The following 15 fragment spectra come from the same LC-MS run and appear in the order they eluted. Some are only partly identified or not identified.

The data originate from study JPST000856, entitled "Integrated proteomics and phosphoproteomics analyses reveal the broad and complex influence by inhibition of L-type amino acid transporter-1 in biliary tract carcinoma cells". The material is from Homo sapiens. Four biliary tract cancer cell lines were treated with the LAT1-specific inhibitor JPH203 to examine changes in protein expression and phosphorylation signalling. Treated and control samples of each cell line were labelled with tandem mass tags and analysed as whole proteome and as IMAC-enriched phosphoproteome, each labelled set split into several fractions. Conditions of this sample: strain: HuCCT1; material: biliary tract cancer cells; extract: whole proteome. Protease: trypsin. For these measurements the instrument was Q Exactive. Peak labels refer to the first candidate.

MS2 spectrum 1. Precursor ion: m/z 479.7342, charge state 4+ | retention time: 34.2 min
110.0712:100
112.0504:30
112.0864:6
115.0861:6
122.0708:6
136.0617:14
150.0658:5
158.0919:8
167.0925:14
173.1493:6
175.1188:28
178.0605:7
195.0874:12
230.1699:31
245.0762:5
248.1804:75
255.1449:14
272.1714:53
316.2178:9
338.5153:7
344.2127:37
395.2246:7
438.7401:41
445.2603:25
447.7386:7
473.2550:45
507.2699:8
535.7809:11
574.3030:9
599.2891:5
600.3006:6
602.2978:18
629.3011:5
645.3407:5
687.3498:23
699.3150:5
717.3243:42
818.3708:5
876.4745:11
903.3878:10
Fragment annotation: -
Proposed sequence: unknown

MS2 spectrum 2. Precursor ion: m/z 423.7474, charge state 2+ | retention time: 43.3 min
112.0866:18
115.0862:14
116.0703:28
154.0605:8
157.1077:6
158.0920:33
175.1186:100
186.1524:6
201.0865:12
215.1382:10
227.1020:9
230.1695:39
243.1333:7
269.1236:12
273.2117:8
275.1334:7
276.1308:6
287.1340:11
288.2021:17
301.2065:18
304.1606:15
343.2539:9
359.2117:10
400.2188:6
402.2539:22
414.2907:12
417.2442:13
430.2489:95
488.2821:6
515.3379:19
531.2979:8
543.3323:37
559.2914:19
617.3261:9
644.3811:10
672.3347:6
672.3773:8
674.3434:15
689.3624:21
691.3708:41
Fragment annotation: -
Proposed sequence: no confident match

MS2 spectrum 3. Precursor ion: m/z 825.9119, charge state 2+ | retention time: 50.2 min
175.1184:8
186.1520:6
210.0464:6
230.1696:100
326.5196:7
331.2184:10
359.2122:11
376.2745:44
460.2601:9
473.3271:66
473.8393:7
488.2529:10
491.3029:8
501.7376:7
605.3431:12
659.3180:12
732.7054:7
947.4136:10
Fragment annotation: 230.1696 tag ion; 331.2184 a1; 359.2122 b1; 376.2745 y1; 460.2601 a2; 488.2529 b2; 491.3029 y2; 605.3431 y3; 659.3180 b4; 947.4136 b6
Proposed sequence: [+229.1629]-EEGNQC[+57.0215]VNDK[+229.1629]
Chance of being right: 98%
Modified residues: a TMT 6/10/11-plex tag on the N-terminus, carbamidomethylation on C6 and a TMT 6/10/11-plex tag on K10 | Theoretical neutral mass: 1649.8085 Da | Bonds covered: 7 of 9 | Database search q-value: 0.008 | Organism: Homo sapiens

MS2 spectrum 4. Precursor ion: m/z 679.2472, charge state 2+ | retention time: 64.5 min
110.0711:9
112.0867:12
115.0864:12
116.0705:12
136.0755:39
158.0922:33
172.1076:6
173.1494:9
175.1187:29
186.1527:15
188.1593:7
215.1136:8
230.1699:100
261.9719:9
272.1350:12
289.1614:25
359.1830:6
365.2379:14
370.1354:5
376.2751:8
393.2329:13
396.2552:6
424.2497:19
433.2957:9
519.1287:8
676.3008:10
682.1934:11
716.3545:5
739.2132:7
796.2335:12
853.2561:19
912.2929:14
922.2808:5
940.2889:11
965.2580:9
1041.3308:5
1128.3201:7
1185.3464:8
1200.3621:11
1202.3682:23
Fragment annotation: -
Proposed sequence: unknown

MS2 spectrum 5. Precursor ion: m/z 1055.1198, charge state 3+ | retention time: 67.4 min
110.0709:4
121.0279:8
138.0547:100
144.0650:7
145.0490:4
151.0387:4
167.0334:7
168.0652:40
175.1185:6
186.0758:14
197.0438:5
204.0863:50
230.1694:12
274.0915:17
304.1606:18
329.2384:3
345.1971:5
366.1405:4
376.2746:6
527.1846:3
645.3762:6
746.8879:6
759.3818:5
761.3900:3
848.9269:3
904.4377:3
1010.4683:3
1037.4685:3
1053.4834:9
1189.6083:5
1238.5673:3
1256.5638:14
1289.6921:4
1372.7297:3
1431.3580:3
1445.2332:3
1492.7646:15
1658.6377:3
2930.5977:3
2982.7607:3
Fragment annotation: -
Proposed sequence: not identified

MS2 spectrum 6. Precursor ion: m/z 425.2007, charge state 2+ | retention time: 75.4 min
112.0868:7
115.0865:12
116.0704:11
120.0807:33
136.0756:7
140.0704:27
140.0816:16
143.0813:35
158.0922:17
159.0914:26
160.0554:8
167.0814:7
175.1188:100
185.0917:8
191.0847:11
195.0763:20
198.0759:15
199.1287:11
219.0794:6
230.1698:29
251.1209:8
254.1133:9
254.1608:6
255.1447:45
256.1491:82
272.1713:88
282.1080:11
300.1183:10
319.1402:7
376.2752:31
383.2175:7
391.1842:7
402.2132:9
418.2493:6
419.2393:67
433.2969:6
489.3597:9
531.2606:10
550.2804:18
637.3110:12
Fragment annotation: -
Proposed sequence: unassigned

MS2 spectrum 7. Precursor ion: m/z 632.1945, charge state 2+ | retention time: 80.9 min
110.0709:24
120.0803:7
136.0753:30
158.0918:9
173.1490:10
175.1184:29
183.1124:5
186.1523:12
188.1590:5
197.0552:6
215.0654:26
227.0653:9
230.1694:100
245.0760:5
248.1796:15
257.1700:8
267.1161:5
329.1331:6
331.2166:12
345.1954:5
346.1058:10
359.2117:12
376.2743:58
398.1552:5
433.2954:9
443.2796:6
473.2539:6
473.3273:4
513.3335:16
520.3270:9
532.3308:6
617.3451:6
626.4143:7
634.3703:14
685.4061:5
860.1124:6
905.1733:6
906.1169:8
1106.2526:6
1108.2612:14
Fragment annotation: -
Proposed sequence: no peptide assigned

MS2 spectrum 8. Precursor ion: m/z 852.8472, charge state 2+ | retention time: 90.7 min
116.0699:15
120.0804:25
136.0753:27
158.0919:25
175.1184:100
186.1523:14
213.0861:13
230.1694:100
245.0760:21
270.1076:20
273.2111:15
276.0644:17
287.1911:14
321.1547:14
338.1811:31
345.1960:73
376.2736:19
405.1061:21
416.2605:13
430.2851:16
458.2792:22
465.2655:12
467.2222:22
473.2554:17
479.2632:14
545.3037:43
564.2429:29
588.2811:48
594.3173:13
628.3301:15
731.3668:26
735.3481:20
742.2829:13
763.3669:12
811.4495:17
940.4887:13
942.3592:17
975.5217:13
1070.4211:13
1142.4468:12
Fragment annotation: -
Proposed sequence: no confident match

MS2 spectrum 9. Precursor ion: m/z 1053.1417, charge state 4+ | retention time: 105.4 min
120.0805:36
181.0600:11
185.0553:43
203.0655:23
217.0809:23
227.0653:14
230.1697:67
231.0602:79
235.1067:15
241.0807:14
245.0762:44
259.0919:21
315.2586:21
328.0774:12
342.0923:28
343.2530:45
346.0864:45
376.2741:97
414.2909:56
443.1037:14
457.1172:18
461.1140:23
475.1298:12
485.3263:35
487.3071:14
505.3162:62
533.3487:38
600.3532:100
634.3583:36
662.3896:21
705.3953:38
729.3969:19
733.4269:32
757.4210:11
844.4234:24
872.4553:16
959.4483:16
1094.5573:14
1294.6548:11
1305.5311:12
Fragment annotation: -
Proposed sequence: unidentified

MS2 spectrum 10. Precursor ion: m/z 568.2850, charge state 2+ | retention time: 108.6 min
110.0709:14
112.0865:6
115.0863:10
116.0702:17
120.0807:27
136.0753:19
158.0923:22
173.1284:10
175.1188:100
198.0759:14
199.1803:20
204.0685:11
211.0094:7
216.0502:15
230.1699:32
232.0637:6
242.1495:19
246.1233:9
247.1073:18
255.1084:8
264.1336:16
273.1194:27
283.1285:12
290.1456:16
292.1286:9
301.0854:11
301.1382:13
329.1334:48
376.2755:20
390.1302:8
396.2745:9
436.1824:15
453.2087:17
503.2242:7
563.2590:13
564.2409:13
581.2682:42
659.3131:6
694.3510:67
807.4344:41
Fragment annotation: -
Proposed sequence: unassigned

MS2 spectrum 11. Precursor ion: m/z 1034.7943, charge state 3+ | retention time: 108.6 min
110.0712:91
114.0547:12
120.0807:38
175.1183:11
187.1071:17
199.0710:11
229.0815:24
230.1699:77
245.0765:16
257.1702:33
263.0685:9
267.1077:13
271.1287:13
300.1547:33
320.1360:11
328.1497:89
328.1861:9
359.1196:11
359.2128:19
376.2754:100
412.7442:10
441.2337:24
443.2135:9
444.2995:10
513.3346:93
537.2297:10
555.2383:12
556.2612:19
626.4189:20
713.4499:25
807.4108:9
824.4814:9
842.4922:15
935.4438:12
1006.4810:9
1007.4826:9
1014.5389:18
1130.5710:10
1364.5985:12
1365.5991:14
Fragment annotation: 110.0712 imm H; 114.0547 b1; 120.0807 imm F; 229.0815 b2; 230.1699 tag ion; 245.0765 internal-ED; 257.1702 y2++; 263.0685 internal-M[+15.9949]D; 267.1077 internal-HE; 300.1547 a3; 328.1497 b3; 328.1861 internal-DVL; 359.1196 internal-GGED; 376.2754 y1; 412.7442 y5-H2O++; 441.2337 b4; 443.2135 internal-DVLD; 513.3346 y2; 556.2612 b5; 626.4189 y3; 713.4499 y4; 824.4814 y5-H2O; 842.4922 y5; 935.4438 b8; 1006.4810 b9; 1007.4826 b9 13C; 1014.5389 y7; 1364.5985 b13; 1365.5991 b13 13C
Proposed sequence: [+42.0106]-ADVLDLHEAGGEDFAM[+15.9949]DEDGDESIHK[+229.1629]
Chance of being right: 99%
Modified residues: acetylation on the N-terminus, oxidation on M16 and a TMT 6/10/11-plex tag on K26 | Theoretical neutral mass: 3101.3611 Da | Bonds covered: 14 of 25 | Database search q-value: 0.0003 | Organism: Homo sapiens

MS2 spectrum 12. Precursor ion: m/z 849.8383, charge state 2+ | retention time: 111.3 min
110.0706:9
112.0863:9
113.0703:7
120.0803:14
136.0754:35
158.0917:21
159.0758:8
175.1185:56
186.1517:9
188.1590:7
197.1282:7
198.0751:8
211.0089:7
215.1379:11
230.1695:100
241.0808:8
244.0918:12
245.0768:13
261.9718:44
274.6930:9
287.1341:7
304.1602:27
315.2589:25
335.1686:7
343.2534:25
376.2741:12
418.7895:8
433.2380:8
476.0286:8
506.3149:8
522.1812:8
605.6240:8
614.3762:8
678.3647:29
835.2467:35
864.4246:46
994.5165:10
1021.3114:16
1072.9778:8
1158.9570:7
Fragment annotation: -
Proposed sequence: unknown

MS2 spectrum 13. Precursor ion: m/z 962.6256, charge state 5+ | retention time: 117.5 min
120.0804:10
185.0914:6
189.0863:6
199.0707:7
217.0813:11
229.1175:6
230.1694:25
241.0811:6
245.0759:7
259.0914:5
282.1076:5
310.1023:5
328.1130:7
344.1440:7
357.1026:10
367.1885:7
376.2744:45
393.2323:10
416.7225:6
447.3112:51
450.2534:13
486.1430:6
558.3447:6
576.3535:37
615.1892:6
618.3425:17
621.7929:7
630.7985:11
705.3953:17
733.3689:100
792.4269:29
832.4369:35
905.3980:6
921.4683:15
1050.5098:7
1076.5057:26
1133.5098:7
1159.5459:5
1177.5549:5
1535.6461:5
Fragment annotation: -
Proposed sequence: none found

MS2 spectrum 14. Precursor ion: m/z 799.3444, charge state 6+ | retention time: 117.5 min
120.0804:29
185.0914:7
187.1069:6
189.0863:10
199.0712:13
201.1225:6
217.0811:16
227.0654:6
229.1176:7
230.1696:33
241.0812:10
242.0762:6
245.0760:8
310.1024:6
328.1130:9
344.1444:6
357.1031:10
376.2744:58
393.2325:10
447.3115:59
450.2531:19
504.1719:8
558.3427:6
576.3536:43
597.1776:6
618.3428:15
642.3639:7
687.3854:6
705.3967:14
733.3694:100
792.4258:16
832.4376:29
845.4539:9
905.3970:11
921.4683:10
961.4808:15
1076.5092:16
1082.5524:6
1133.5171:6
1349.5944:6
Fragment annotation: -
Proposed sequence: unassigned

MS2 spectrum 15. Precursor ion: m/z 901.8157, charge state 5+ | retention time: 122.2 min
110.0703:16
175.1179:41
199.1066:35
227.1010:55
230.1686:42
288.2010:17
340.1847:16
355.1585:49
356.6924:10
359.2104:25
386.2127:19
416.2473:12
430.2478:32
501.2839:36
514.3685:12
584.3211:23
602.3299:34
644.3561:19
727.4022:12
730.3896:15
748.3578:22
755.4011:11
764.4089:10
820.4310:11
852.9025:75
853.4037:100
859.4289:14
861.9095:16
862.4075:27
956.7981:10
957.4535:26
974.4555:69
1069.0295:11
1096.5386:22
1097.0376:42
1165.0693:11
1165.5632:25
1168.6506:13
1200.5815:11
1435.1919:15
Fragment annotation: 110.0703 imm H; 175.1179 y1; 230.1686 tag ion; 288.2010 y2; 340.1847 internal-LPE; 355.1585 internal-PEQ; 359.2104 b1; 430.2478 b2; 501.2839 b3; 514.3685 y4; 584.3211 b4-H2O; 602.3299 b4; 727.4022 y12++; 730.3896 b5; 820.4310 y14++; 859.4289 b6; 974.4555 b7; 1168.6506 y10
Proposed sequence: [+229.1629]-EAATQEDPEQLPELEAHGVS[+79.9663]ES[+79.9663]EGEERPVAEEEILLR
Chance of being right: 90%
Modified residues: a TMT 6/10/11-plex tag on the N-terminus, phosphorylation on S20 and phosphorylation on S22 | Theoretical neutral mass: 4504.0411 Da | Bonds covered: 13 of 36 | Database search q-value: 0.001 | Organism: Homo sapiens